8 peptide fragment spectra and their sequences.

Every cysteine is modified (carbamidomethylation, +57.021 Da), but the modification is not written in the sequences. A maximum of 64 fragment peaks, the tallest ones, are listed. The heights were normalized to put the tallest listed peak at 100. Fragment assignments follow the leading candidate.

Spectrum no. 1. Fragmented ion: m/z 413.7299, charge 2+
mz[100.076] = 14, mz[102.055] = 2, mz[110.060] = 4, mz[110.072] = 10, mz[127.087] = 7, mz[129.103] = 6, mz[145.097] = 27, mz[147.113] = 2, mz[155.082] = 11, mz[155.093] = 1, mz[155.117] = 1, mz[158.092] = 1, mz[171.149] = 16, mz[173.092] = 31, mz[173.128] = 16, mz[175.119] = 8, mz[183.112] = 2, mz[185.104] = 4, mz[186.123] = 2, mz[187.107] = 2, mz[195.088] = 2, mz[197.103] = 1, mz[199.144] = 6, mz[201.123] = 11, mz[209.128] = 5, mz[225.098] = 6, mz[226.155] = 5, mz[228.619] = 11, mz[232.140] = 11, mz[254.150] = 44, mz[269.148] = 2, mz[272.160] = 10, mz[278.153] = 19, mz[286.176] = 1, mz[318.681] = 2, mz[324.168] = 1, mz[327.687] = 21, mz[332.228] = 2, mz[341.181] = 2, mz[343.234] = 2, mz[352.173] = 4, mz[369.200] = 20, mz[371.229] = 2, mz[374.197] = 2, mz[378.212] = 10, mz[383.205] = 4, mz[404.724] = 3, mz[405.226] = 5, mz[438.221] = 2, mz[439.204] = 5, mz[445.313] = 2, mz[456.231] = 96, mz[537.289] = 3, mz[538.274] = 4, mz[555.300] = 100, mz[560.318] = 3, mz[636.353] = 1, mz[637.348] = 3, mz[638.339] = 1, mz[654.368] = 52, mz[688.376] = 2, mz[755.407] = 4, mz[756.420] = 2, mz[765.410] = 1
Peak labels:
175.12 y_1
232.14 y_2
369.20 y_3
456.23 y_4
228.62 y_4++
555.30 y_5
278.15 y_5++
654.37 y_6
327.69 y_6++
378.21 y_7++
173.09 b_2
272.16 b_3
371.23 b_4
158.09 y_1-NH3
352.17 y_3-NH3
438.22 y_4-H2O
439.20 y_4-NH3
537.29 y_5-H2O
538.27 y_5-NH3
269.15 y_5-H2O++
636.35 y_6-H2O
318.68 y_6-H2O++
155.08 b_2-H2O
254.15 b_3-H2O
145.10 a_2
343.23 a_4
404.72 precursor-H2O++
171.15 int(VV-CO)
173.13 int(TV-CO)
183.11 int(TV-H2O)
187.11 int(VS)
195.09 int(HG)
197.10 int(SH-CO)
199.14 int(VV)
201.12 int(TV)
225.10 int(SH)
286.18 int(VVS)
324.17 int(VSH)
110.07 immonium H
Best candidate: ATVVSHGR
Probability correct: 99%
Competing matches: -

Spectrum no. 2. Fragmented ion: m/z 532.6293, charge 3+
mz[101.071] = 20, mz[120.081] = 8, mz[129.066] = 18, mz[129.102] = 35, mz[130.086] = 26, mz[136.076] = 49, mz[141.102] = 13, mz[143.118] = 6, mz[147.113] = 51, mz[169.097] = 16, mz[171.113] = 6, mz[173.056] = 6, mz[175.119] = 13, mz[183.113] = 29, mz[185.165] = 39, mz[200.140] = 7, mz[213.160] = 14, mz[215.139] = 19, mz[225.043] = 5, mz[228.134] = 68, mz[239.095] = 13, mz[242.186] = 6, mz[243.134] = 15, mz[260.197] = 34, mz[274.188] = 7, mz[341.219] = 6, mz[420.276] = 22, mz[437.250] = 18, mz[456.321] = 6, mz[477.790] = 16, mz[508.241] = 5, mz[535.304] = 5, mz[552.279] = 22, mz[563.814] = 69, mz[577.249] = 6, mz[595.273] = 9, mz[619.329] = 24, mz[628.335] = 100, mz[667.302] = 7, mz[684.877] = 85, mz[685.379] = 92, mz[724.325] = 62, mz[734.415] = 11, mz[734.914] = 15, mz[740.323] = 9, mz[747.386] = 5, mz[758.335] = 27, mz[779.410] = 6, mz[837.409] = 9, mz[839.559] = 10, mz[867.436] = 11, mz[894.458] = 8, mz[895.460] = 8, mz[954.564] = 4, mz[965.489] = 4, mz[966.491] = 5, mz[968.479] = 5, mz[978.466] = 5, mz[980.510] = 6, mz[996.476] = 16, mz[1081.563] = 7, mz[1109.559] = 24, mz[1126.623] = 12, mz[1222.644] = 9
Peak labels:
147.11 y_1
260.20 y_2
456.32 y_4
420.28 y_8++
954.56 y_9
477.79 y_9++
535.30 y_10++
1126.62 y_11
563.81 y_11++
628.34 y_12++
684.88 y_13++
734.42 y_14++
129.07 b_2
228.13 b_3
341.22 b_4
129.10 y_1-H2O
130.09 y_1-NH3
242.19 y_2-H2O
619.33 y_12-H2O++
101.07 a_2
200.14 a_3
141.10 int(AP-CO)
143.12 int(AV-CO)
169.10 int(AP)
171.11 int(AV)
173.06 int(GD)
185.17 int(VL-CO)
213.16 int(VL)
215.14 int(LE-CO)
243.13 int(LE)
685.38 y_13++ iso1
734.91 y_14++ iso1
Best candidate: GAVLEGDDGVRAPVLK
Probability correct: 99%
Competing matches: -

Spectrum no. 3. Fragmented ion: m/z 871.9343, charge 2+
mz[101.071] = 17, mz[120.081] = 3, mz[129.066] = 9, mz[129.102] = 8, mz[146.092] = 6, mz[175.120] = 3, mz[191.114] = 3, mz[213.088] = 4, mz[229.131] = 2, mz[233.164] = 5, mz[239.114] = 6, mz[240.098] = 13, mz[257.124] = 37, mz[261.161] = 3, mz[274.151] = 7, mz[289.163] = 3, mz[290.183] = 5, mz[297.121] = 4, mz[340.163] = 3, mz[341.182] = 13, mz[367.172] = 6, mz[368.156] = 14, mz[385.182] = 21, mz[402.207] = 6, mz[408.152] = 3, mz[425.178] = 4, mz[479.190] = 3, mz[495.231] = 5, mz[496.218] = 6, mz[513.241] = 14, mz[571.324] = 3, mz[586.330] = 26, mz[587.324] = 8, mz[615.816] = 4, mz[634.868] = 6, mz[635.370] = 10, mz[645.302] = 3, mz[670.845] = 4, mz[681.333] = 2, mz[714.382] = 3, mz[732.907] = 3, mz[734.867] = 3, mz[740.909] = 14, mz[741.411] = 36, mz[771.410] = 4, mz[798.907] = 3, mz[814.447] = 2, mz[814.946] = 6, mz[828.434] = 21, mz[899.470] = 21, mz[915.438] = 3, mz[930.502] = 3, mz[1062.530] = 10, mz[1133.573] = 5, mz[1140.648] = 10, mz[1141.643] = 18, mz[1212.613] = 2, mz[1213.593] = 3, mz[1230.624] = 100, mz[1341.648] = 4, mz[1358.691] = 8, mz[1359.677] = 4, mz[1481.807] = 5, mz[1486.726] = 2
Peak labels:
175.12 y_1
289.16 y_2
586.33 y_5
714.38 y_6
771.41 y_7
828.43 y_8
899.47 y_9
1062.53 y_10
1133.57 y_11
1230.62 y_12
615.82 y_12++
1358.69 y_13
1486.73 y_14
129.07 b_2
257.12 b_3
385.18 b_4
513.24 b_5
681.33 b_7
915.44 b_9
1212.61 y_12-H2O
1213.59 y_12-NH3
1341.65 y_13-NH3
670.85 y_13-H2O++
734.87 y_14-H2O++
798.91 y_15-H2O++
239.11 b_3-H2O
240.10 b_3-NH3
367.17 b_4-H2O
368.16 b_4-NH3
495.23 b_5-H2O
496.22 b_5-NH3
101.07 a_2
229.13 a_3
340.16 int(GGQP)
Best candidate: GAQQQPAYAGGQPSLNR
Probability correct: 99%
Competing matches: -

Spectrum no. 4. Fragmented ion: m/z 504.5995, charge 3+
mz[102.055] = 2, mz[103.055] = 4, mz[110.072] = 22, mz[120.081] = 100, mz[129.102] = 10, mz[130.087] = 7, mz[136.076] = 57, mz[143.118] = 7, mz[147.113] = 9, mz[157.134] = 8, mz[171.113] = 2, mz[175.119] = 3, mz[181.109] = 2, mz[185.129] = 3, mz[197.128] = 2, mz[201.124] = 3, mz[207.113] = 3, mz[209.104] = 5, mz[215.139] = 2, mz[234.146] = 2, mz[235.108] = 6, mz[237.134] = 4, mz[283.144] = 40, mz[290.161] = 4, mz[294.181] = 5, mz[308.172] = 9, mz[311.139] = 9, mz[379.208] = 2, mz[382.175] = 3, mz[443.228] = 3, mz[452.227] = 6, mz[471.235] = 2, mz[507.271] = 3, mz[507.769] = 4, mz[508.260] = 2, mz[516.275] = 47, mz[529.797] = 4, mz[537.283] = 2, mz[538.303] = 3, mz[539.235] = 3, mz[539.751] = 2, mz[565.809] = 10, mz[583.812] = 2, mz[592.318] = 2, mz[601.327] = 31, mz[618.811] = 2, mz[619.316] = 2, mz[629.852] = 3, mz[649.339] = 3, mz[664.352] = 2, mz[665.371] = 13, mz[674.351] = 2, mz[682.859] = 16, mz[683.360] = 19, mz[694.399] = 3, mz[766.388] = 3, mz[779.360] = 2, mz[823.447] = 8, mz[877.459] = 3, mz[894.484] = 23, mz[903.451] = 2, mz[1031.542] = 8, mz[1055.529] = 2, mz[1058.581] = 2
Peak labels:
147.11 y_1
294.18 y_2
538.30 y_4
694.40 y_5
823.45 y_6
894.48 y_7
1031.54 y_8
516.28 y_8++
565.81 y_9++
601.33 y_10++
682.86 y_11++
311.14 b_2
382.18 b_3
129.10 y_1-H2O
130.09 y_1-NH3
877.46 y_7-NH3
507.27 y_8-H2O++
592.32 y_10-H2O++
674.35 y_11-NH3++
283.14 a_2
143.12 int(AV-CO)
171.11 int(AV)
181.11 int(HA-CO)
207.11 int(YA-CO)
209.10 int(HA)
235.11 int(YA)
237.13 int(VH)
308.17 int(AVH)
379.21 int(AVHA)
471.24 int(YAVH)
102.06 immonium E
110.07 immonium H
120.08 immonium F
136.08 immonium Y
683.36 y_11++ iso1
Best candidate: FYAVHAERPFFK
Probability correct: 99%
Competing matches: -

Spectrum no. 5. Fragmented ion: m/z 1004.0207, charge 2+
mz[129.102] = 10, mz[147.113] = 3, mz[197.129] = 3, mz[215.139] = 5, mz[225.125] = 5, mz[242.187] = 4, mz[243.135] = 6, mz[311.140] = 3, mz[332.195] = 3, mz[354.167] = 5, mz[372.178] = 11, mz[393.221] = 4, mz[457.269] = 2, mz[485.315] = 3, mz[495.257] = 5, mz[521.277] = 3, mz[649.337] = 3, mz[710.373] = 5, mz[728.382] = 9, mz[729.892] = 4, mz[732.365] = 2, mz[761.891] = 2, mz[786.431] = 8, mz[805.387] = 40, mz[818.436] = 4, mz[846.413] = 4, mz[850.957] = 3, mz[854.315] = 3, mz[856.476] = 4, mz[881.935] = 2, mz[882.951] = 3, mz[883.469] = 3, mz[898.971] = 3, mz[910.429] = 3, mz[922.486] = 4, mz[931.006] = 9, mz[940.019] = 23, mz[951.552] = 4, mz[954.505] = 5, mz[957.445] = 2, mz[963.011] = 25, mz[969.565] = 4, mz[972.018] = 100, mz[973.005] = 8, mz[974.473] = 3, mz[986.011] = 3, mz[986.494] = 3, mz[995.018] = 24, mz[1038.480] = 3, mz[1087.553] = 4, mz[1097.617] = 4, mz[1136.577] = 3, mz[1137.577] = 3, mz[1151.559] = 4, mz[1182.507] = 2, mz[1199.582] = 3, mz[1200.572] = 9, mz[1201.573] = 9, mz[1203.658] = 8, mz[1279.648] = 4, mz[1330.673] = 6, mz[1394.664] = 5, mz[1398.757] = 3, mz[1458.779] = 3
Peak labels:
147.11 y_1
393.22 y_3
521.28 y_4
649.34 y_6
910.43 y_8
1038.48 y_9
1151.56 y_10
1279.65 y_11
1394.66 y_12
761.89 y_13++
818.44 y_14++
882.95 y_15++
243.14 b_2
372.18 b_3
728.38 b_6
856.48 b_7
969.57 b_8
1097.62 b_9
129.10 y_1-H2O
846.41 y_8-CH4SO
974.47 y_9-CH4SO
1087.55 y_10-CH4SO
1458.78 y_13-CH4SO
729.89 y_13-CH4SO++
786.43 y_14-CH4SO++
850.96 y_15-CH4SO++
225.13 b_2-H2O
354.17 b_3-H2O
710.37 b_6-H2O
951.55 b_8-H2O
215.14 a_2
972.02 precursor-CH4SO++
995.02 precursor-H2O++
Best candidate: EIELKDKLQNM[Oxidation]GAQM[Oxidation]VK
Probability correct: 99%
Competing matches: -

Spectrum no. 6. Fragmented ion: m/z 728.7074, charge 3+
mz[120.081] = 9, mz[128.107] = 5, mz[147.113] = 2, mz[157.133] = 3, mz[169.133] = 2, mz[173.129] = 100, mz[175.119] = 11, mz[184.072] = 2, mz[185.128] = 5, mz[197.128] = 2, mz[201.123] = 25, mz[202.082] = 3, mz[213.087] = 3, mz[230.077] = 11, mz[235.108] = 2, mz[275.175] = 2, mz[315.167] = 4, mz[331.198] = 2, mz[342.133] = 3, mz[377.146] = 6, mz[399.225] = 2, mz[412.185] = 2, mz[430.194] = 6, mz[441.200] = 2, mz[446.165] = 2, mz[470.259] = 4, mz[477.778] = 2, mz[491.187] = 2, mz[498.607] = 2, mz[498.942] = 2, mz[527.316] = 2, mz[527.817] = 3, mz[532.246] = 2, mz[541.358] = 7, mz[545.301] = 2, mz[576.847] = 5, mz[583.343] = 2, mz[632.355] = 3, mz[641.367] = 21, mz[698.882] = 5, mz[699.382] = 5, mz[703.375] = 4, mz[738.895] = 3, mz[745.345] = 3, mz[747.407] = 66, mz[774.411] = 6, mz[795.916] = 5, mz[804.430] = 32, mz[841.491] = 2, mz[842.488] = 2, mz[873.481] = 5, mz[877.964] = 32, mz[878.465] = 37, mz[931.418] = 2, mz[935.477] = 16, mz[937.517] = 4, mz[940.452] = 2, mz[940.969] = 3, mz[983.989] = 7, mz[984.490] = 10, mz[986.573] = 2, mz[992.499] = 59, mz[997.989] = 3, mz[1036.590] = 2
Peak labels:
175.12 y_1
541.36 y_4
477.78 y_8++
527.32 y_9++
576.85 y_10++
641.37 y_11++
698.88 y_12++
747.41 y_13++
804.43 y_14++
877.96 y_15++
935.48 y_16++
992.50 y_17++
201.12 b_2
315.17 b_3
430.19 b_4
937.52 y_8-NH3
1036.59 y_9-NH3
738.90 y_13-NH3++
795.92 y_14-NH3++
983.99 y_17-NH3++
412.19 b_4-H2O
173.13 a_2
202.08 int(ND-CO)
213.09 int(PD)
230.08 int(ND)
342.13 int(PDE)
377.15 int(NDF)
441.20 int(PDEV)
491.19 int(NDFN)
120.08 immonium F
527.82 y_9++ iso1
699.38 y_12++ iso1
878.47 y_15++ iso1
984.49 y_17-NH3++ iso1
Best candidate: SINDFNPDEVVGQVEPLRR
Probability correct: 99%
Competing matches: -

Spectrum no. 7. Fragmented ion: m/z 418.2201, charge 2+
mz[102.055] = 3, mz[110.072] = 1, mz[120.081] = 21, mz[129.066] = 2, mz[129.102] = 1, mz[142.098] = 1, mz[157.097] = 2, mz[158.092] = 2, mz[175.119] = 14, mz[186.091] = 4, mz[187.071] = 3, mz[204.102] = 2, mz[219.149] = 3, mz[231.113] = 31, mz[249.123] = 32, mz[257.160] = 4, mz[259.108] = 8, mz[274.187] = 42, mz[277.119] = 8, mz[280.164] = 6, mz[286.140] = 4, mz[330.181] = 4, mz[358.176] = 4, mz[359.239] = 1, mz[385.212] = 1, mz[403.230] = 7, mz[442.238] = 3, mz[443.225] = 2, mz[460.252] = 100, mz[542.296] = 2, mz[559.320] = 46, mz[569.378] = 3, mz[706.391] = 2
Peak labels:
175.12 y_1
274.19 y_2
403.23 y_3
460.25 y_4
559.32 y_5
280.16 y_5++
706.39 y_6
277.12 b_2
158.09 y_1-NH3
257.16 y_2-NH3
442.24 y_4-H2O
443.23 y_4-NH3
542.30 y_5-NH3
259.11 b_2-H2O
358.18 b_3-H2O
102.06 a_1
249.12 a_2
129.10 int(VG-CO)
157.10 int(VG)
187.07 int(GE)
286.14 int(VGE)
120.08 immonium F
Best candidate: EFVGEVR
Probability correct: 99%
Competing matches: -

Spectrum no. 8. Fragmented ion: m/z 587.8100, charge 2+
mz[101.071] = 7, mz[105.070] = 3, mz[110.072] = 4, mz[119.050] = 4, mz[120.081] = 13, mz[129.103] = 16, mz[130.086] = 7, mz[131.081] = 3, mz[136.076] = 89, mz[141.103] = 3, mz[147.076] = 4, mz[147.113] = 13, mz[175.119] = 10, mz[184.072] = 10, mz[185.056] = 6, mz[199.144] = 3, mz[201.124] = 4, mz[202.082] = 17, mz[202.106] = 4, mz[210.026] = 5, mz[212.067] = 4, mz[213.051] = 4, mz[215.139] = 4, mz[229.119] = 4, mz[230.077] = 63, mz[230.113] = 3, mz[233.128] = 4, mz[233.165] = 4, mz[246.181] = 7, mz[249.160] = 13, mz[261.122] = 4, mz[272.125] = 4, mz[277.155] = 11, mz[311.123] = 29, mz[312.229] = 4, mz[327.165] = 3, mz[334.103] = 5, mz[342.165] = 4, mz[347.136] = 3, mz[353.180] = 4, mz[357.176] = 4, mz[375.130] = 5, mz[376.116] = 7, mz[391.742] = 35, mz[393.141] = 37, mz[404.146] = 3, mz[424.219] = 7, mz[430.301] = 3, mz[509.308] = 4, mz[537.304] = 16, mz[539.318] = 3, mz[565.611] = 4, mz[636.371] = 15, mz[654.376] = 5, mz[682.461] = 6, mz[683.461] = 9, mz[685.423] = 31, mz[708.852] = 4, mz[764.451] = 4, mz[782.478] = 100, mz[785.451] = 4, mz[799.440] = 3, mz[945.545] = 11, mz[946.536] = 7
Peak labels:
147.11 y_1
246.18 y_2
430.30 y_4
685.42 y_7
782.48 y_8
391.74 y_8++
945.55 y_9
230.08 b_2
393.14 b_3
129.10 y_1-H2O
130.09 y_1-NH3
212.07 b_2-H2O
213.05 b_2-NH3
375.13 b_3-H2O
376.12 b_3-NH3
202.08 a_2
230.11 int(SAA)
233.13 int(YP-CO)
261.12 int(YP)
327.17 int(PSAA)
353.18 int(PPSA)
424.22 int(PPSAA)
537.30 int(PPSAAL)
539.32 int(PSAALV)
136.08 immonium Y
Best candidate: NDYPPSAALVK
Probability correct: 99%
Competing matches: -

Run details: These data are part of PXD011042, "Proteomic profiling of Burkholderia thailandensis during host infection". The study's record names Homo sapiens and Burkholderia thailandensis. Proteolysis: trypsin. These spectra were measured on Q Exactive.